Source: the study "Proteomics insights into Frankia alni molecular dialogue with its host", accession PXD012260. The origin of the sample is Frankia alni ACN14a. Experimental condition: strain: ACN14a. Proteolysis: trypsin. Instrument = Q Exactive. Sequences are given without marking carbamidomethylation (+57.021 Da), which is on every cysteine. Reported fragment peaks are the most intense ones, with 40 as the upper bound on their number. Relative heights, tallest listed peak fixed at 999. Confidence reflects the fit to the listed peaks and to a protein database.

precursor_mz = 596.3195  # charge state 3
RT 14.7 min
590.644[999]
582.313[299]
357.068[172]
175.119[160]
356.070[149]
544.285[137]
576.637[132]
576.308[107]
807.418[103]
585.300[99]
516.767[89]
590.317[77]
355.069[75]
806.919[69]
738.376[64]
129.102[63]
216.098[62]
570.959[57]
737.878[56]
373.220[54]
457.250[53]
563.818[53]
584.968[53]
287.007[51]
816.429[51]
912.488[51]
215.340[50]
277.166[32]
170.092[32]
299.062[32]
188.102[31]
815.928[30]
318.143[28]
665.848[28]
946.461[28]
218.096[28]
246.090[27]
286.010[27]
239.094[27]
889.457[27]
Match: RRAELEAAGGYRPANR, probability 0.90
Modifications: none | Molecular formula: C74H123N29O23 | Calculated monoisotopic mass: 1785.9347 Da | Precursor mass error: +1.1 ppm | Backbone bonds with an ion: 5 of 15 | Neutral mass: 1785.937 Da
Fragment matches:
* 175.119 = y1
* 457.250 = y4
* 516.767 = y10(2+)
* 544.285 = y15(3+)
* 590.317 = p-18(3+)
* 590.644 = p-17(3+)
* 665.848 = b12(2+)
* 737.878 = y14(2+)
* 738.376 = b6-17
* 806.919 = b15(2+)
* 807.418 = y15-17(2+)
* 815.928 = y15(2+)
* 816.429 = y15(2+)+i